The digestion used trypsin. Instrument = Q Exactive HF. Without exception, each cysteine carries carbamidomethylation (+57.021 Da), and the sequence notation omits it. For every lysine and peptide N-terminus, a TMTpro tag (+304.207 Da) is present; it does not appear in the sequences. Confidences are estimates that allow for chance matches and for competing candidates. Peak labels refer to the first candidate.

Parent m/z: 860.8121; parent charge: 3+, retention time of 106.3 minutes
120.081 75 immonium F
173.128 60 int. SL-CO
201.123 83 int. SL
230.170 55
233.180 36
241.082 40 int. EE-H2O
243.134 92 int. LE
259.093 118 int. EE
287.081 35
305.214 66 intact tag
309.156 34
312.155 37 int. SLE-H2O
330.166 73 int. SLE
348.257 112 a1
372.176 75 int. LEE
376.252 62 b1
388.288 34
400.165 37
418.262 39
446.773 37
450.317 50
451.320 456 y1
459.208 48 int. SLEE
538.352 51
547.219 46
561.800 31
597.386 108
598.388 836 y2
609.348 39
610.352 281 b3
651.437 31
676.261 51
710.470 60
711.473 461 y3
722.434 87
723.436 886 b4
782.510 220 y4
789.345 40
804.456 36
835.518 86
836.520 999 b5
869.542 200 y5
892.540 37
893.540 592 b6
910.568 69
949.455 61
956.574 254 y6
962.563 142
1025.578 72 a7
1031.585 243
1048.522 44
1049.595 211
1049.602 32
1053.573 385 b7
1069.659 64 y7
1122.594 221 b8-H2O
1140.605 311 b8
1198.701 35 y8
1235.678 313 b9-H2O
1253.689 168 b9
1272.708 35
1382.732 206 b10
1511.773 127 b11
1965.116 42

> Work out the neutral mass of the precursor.
2579.414 Da [(m/z − 1.00728) × 3].

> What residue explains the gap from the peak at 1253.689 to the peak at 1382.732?
The match is glutamate (E): gap 129.043, residue mass 129.043.

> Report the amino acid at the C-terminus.
Lysine, written K.

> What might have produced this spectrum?
AAYLLGCSLEELSSAIFK (prob. 0.99)